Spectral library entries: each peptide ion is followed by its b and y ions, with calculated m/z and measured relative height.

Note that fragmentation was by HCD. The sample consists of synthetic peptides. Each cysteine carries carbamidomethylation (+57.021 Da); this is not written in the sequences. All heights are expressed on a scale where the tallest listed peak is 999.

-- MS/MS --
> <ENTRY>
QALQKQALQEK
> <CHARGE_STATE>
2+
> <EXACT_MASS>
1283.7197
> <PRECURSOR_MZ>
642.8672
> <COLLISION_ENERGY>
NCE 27
ProductMz  norm. int.  annotation
147.113  416  y1
200.103  546  b2
276.155  576  y2
313.187  719  b3
404.214  431  y3
422.748  55  y7(2+)
441.246  187  b4
486.777  127  y8(2+)
505.293  43  b9(2+)
517.298  393  y4
543.319  767  y9(2+)
569.341  206  b5
569.814  184  b10(2+)
578.838  495  y10(2+)
588.335  550  y5
697.399  127  b6
716.394  804  y6
768.436  124  b7
844.489  999  y7
881.520  236  b8
972.547  647  y8
1009.579  149  b9
1085.631  606  y9
1138.621  129  b10
1156.668  89  y10

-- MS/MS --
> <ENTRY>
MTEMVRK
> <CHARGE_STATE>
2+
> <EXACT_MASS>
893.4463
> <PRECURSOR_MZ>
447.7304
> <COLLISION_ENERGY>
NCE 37
ProductMz  norm. int.  annotation
147.113  984  y1
303.214  566  y2
382.210  275  y6(2+)
533.323  309  y4
662.365  290  y5
763.413  999  y6

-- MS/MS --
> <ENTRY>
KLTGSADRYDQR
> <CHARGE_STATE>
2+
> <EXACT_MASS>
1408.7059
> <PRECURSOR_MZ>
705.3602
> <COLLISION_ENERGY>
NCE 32
ProductMz  norm. int.  annotation
175.119  70  y1
303.178  999  y2
584.771  29  y10(2+)
673.352  56  b7
737.369  59  y5
1107.543  690  b10
1235.601  43  b11

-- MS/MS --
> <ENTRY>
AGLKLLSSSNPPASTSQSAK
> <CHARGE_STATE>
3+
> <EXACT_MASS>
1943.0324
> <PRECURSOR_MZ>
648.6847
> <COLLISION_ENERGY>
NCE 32
ProductMz  norm. int.  annotation
129.066  7  b2
147.113  47  y1
218.150  17  y2
242.150  13  b3
305.182  25  y3
370.245  28  b4
433.241  16  y4
438.725  156  y9(2+)
483.329  65  b5
486.280  13  b10(2+)
487.251  999  y10(2+)
520.273  49  y5
534.806  14  b11(2+)
596.413  120  b6
621.320  66  y6
683.445  68  b7
708.352  93  y7
770.477  55  b8
779.389  117  y8
857.509  55  b9
876.442  573  y9
971.552  209  b10
973.495  243  y10